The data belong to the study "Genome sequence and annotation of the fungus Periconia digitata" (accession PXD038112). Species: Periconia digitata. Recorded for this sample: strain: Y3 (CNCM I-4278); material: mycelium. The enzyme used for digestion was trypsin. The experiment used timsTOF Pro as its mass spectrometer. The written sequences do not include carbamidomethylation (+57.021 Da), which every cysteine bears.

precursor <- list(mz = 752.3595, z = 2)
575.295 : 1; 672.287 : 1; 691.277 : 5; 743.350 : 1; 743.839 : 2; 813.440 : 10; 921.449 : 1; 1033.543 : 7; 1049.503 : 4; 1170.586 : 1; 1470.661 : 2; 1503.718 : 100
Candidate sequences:
1. AFDHGYPTPTLER [0.90]
Modified residues: none | Precursor mass error: -7.3 ppm | Explained intensity: 93% | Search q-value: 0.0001 | From protein: UDP-galactopyranose mutase (PDIGIT_LOCUS7641, A0A9W4XN45) | Residues: 438-450 | Precursor neutral mass: 1502.704 Da | Order taken from the database: A1-D3, G5-Y6, P7-R13
What each peak is:
ion	m/z
b6	691.277
parent-H2O 2+	743.350
parent-NH3 2+	743.839
y7	813.440
y9	1033.543
y10	1170.586
parent	1503.718